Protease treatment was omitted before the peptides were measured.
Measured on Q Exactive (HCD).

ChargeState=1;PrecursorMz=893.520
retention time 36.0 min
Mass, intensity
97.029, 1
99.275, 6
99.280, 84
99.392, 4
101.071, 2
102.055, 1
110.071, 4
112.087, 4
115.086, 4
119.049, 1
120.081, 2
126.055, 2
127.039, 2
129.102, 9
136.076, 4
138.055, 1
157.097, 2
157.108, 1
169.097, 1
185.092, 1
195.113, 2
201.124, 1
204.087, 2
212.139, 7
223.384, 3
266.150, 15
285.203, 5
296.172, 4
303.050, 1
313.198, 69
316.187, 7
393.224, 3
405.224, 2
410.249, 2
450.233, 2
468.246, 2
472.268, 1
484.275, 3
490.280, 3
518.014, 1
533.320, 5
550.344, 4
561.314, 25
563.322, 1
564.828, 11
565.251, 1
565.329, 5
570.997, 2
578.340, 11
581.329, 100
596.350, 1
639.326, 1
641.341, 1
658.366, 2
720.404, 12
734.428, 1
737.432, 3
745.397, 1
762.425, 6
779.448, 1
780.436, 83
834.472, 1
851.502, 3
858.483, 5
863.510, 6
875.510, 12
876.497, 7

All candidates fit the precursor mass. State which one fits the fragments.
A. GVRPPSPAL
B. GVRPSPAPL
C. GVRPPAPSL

C - GVRPPAPSL. Matched b and y fragment ions: 7 for A, 7 for B and 9 for C.

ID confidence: confident, 99%
Identified fragments: 112.087: imm R-NH3, 129.102: a2, 157.097: b2, 169.097: int(PA), 185.092: int(PS), 195.113: int(PP), 201.124: y2-H2O, 266.150: int(PPA), 285.203: a3, 313.198: b3, 316.187: y3, 393.224: b4-NH3, 410.249: b4, 450.233: int(PPAPS), 484.275: y5, 490.280: b5-NH3, 550.344: a6, 561.314: b6-NH3, 563.322: y6-H2O, 578.340: b6, 581.329: y6, 658.366: b7-NH3, 720.404: y7-NH3, 734.428: a8, 737.432: y7, 745.397: b8-NH3, 762.425: b8, 875.510: precursor-H2O, 876.497: precursor-NH3